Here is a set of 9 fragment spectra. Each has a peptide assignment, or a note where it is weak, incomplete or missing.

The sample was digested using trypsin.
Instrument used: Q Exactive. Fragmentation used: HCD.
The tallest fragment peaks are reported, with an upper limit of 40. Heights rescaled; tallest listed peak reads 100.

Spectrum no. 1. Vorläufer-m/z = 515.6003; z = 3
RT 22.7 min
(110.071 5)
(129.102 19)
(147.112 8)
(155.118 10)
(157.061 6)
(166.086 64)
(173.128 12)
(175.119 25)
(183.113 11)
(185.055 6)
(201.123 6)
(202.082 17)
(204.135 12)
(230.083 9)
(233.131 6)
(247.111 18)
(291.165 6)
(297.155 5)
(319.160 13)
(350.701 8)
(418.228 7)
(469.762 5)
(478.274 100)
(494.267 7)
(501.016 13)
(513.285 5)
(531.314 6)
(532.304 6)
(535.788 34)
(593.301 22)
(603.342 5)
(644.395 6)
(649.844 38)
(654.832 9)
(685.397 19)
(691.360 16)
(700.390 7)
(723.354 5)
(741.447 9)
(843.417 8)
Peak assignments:
| m/z | ion |
|---|---|
| 175.119 | y1 +R |
| 685.397 | y6 |
| 478.274 | y8++ +NR |
| 535.788 | y9++ +N[Deamidated] |
| 593.301 | y10++ +D |
| 649.844 | y11++ +I |
| 723.354 | y12++ +M[Oxidation] |
| 247.111 | b2 +VM[Oxidation] |
| 469.762 | y8-NH3++ |
| 691.360 | y12-CH4SO++ |
| 183.113 | b2-CH4SO |
| 494.267 | precursor-CH4SO+++ |
| 202.082 | int(NS) |
Peptide matches:
- VM[Oxidation]IDN[Deamidated]NRPNSVLR - 0.95
PTMs: oxidation on M2 and deamidation on N5 | Formula: C63H109N21O22S | Stretches of unproven order: N6-R7, P8-L12

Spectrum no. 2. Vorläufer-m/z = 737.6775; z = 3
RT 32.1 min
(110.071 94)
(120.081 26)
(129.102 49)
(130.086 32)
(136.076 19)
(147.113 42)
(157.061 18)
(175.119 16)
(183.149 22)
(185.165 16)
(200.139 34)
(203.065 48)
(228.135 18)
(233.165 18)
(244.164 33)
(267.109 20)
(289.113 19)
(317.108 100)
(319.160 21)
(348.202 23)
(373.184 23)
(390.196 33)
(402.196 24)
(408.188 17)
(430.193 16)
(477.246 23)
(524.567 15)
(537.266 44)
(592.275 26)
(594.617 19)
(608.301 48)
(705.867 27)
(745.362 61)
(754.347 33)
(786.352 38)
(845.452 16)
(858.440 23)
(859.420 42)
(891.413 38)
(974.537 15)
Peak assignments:
| m/z | ion |
|---|---|
| 147.113 | y1 +K |
| 319.160 | y3 +GD |
| 390.196 | y4 +A |
| 537.266 | y5 +F |
| 608.301 | y6 +A |
| 745.362 | y7 +H |
| 373.184 | y7++ |
| 858.440 | y8 +I |
| 786.352 | y14++ |
| 891.413 | y16++ +PL |
| 203.065 | b2 +SD |
| 317.108 | b3 +N |
| 430.193 | b4 +L |
| 129.102 | y1-H2O |
| 130.086 | y1-NH3 |
| 754.347 | y14-CH4SO++ |
| 859.420 | y16-CH4SO++ |
| 289.113 | a3 |
| 402.196 | a4 |
| 200.139 | int(NL-CO) |
| 228.135 | int(NL) |
| 267.109 | int(HE) |
| 348.202 | int(PLH) |
| 477.246 | int(PLHE) |
| 592.275 | int(PLHEN[Deamidated]) |
| 110.071 | imm H |
| 120.081 | imm F |
Peptide matches:
- SDNLPLHEN[Deamidated]GM[Oxidation]QIHAFAGDK - 0.85
PTMs: deamidation on N9 and oxidation on M11 | Formula: C94H143N27O33S | Stretches of unproven order: S1-D2, P5-L6, H7-Q12, G18-D19

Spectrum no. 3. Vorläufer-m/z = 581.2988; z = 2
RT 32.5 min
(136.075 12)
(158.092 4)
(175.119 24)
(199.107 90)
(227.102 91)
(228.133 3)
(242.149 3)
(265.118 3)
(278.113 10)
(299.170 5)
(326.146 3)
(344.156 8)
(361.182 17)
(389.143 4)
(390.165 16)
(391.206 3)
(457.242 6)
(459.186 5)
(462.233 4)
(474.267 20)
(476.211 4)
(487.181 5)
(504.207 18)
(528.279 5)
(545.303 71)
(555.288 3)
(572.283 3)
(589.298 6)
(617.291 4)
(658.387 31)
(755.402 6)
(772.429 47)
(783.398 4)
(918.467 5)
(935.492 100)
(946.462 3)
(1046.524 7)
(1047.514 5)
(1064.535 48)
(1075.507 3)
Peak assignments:
| m/z | ion |
|---|---|
| 175.119 | y1 +R |
| 361.182 | y3 +GE |
| 474.267 | y4 +L |
| 545.303 | y5 +A |
| 658.387 | y6 +I |
| 772.429 | y7 +N |
| 935.492 | y8 +Y |
| 1064.535 | y9 +E |
| 227.102 | b2 +PE |
| 390.165 | b3 +Y |
| 504.207 | b4 +N |
| 617.291 | b5 +I |
| 158.092 | y1-NH3 |
| 344.156 | y3-NH3 |
| 457.242 | y4-NH3 |
| 528.279 | y5-NH3 |
| 755.402 | y7-NH3 |
| 918.467 | y8-NH3 |
| 1046.524 | y9-H2O |
| 1047.514 | y9-NH3 |
| 487.181 | b4-NH3 |
| 783.398 | b7-H2O |
| 199.107 | a2 |
| 476.211 | a4 |
| 589.298 | a5 |
| 228.133 | int(NI) |
| 242.149 | int(ALG) |
| 278.113 | int(YN) |
| 299.170 | int(NIA) |
| 462.233 | int(YNIA) |
| 136.075 | imm Y |
Peptide matches:
- PEYNIALGER - 0.99
PTMs: none | Formula: C51H80N14O17 | Stretches of unproven order: G8-E9

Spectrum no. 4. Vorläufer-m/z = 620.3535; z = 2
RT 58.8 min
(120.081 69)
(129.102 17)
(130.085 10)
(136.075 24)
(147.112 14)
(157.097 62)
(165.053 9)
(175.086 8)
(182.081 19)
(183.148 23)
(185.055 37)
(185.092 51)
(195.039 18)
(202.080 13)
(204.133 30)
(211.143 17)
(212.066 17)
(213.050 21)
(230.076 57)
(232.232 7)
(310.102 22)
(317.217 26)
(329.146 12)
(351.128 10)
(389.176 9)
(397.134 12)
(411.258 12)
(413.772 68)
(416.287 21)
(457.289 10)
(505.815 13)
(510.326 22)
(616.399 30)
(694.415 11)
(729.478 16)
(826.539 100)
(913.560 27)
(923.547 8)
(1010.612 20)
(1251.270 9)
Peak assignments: nothing assigned
Peptide matches: not identified

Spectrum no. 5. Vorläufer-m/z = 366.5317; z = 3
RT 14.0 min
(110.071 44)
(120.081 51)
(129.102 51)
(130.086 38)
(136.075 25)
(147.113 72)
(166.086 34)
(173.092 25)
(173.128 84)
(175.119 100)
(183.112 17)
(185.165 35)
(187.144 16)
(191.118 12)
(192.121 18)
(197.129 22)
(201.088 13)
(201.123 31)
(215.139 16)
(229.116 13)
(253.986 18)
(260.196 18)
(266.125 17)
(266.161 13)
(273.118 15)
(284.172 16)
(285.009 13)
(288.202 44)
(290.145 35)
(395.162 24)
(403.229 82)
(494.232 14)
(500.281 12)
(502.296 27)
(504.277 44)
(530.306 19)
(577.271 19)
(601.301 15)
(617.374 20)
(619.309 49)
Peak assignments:
| m/z | ion |
|---|---|
| 175.119 | y1 +R |
| 290.145 | y2 +D |
| 403.229 | y3 +I |
| 502.296 | y4 +V |
| 266.125 | b3 +AGH |
| 395.162 | b4 +E |
| 494.232 | b5 +V |
| 273.118 | y2-NH3 |
| 577.271 | b6-H2O |
| 110.071 | imm H |
Peptide matches:
- AGHEVTVIDR at M+1 - 0.99
PTMs: none | Formula: C46H77N15O16 | Stretches of unproven order: A1-H3

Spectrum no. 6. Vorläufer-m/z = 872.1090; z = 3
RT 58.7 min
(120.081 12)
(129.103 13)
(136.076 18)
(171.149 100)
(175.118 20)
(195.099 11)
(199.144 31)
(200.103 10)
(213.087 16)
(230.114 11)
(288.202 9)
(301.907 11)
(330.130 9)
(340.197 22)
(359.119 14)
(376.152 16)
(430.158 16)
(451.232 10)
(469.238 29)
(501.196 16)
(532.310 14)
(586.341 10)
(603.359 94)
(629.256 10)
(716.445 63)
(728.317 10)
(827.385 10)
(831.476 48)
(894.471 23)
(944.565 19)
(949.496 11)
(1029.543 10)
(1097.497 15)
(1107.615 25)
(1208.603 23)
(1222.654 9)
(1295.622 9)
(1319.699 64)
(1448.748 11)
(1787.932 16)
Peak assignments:
| m/z | ion |
|---|---|
| 175.118 | y1 +R |
| 288.202 | y2 +L |
| 603.359 | y5 +PAF |
| 716.445 | y6 +I |
| 831.476 | y7 +D |
| 944.565 | y8 +L |
| 1107.615 | y9 +Y |
| 1222.654 | y10 +D |
| 1319.699 | y11 +P |
| 1448.748 | y12 +E |
| 1787.932 | y15 +PNK |
| 894.471 | y15++ |
| 1029.543 | y18++ +AAQ |
| 1208.603 | y21++ +N[Deamidated]DQ |
| 199.144 | b2 +VV |
| 827.385 | b8 |
| 1295.622 | b12 |
| 586.341 | y5-NH3 |
| 949.496 | y16-H2O++ |
| 171.149 | a2 |
| 200.103 | int(QA) |
| 213.087 | int(PD) |
| 330.130 | int(VN[Deamidated]D) |
| 340.197 | int(PNK) |
| 359.119 | int(N[Deamidated]DQ) |
| 376.152 | int(PDY) |
| 430.158 | int(N[Deamidated]DQA) |
| 469.238 | int(PNKE) |
| 120.081 | imm F |
| 136.076 | imm Y |
Peptide matches:
- VVN[Deamidated]DQAAQPNKEPDYLDIPAFLR - 0.80
- VVNDQ[Deamidated]AAQPNKEPDYLDIPAFLR - 0.15

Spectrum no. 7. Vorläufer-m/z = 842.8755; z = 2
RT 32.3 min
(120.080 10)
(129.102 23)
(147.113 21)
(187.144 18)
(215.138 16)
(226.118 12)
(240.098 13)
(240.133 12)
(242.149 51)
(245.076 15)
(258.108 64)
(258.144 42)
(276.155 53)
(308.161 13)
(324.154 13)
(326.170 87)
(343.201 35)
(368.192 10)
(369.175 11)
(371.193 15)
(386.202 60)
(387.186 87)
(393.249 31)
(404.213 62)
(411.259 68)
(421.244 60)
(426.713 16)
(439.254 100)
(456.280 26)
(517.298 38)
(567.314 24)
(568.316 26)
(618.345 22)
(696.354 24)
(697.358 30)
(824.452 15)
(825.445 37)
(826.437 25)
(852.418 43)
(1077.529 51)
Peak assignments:
| m/z | ion |
|---|---|
| 852.418 | y8 |
| 426.713 | y8++ |
| 1077.529 | y10 +PQ |
| 245.076 | b2 +N[Deamidated]E |
| 369.175 | y7-H2O++ |
| 120.080 | imm F |
Peptide matches:
- N[Deamidated]EFSEPQPPEADAPR - 0.60

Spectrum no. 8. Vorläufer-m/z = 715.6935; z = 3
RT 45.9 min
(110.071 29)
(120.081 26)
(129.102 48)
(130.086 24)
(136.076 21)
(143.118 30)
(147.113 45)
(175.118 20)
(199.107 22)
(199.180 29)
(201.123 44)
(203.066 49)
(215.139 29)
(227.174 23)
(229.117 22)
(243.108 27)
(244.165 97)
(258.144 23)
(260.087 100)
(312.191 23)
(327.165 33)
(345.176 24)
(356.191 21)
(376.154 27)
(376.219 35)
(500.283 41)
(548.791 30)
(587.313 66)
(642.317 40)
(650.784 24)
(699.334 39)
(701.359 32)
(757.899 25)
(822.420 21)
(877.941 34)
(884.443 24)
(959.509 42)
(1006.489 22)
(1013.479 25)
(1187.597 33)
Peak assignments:
| m/z | ion |
|---|---|
| 147.113 | y1 +K |
| 376.219 | y3 +TQ |
| 959.509 | y10 |
| 548.791 | y11++ +H |
| 701.359 | y14++ +GTF |
| 757.899 | y15++ +I |
| 822.420 | y16++ +E |
| 203.066 | b2 +SD |
| 260.087 | b3 +G |
| 129.102 | y1-H2O |
| 130.086 | y1-NH3 |
| 258.144 | y2-NH3 |
| 877.941 | y17-NH3++ |
| 110.071 | imm H |
| 120.081 | imm F |
Peptide matches:
- SDGLQEIGTFHGGDLAGLTQK at M+1 - 0.90
PTMs: none | Formula: C92H146N26O33 | Stretches of unproven order: S1-D2, L4-Q5, G8-F10, G12-L18, T19-Q20

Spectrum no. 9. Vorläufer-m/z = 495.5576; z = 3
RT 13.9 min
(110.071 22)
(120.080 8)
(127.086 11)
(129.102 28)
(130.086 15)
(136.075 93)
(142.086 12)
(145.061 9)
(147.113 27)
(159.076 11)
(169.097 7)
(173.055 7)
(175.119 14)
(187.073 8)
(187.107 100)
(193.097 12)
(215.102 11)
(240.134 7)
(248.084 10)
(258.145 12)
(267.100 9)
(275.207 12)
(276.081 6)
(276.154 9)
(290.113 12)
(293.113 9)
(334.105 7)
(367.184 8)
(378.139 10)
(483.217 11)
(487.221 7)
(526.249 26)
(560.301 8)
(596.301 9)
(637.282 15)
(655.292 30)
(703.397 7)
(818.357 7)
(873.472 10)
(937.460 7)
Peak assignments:
| m/z | ion |
|---|---|
| 147.113 | y1 +K |
| 275.207 | y2 +K |
| 703.397 | y6 |
| 937.460 | y8 +SM[Oxidation] |
| 215.102 | b2 +DV |
| 129.102 | y1-H2O |
| 130.086 | y1-NH3 |
| 187.107 | a2 |
| 334.105 | int(DSM) |
Peptide matches:
- DVDSMSM[Oxidation]ADIEKK - 0.75